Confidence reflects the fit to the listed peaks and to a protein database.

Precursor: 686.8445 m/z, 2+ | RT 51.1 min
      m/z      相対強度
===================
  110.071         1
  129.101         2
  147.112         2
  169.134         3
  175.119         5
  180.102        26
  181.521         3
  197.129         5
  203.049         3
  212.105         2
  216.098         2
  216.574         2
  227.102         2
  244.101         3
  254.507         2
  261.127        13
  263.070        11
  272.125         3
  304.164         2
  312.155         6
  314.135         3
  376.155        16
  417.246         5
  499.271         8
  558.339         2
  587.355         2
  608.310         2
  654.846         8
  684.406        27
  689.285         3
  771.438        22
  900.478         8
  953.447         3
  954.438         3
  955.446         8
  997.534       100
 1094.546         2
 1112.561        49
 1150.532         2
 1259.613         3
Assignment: IM(+15.99)DPESPGILER (0.99)
Modified residues: oxidation on M2 | Elemental formula: C58H97N15O21S | Theoretical neutral mass: 1371.6704 Da | Matched intensity: 80% | Backbone bonds with an ion: 10 of 11 | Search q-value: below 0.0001 | Precursor neutral mass: 1371.674 Da | Order not shown by the fragments: G8-I9
Interpreted peaks: 175.12 = y1 | 197.13 = b2-CH4SO | 227.10 = int(PE) | 261.13 = b2 | 263.07 = int(M(+15.99)D) | 304.16 = y2 | 312.16 = b3-CH4SO | 314.14 = int(PES) | 376.16 = b3 | 417.25 = y3 | 499.27 = y9 2+ | 587.36 = y5 | 654.85 = precursor-CH4SO 2+ | 684.41 = y6 | 689.29 = b6 | 771.44 = y7 | 900.48 = y8 | 997.53 = y9 | 1094.55 = y10-H2O | 1112.56 = y10 | 1259.61 = y11

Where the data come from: The sample is from Toxoplasma gondii ME49. Sample conditions: strain: ME49; extract: in-gel tryptic digest. Enzyme: trypsin. Note that the instrument was Orbitrap Eclipse.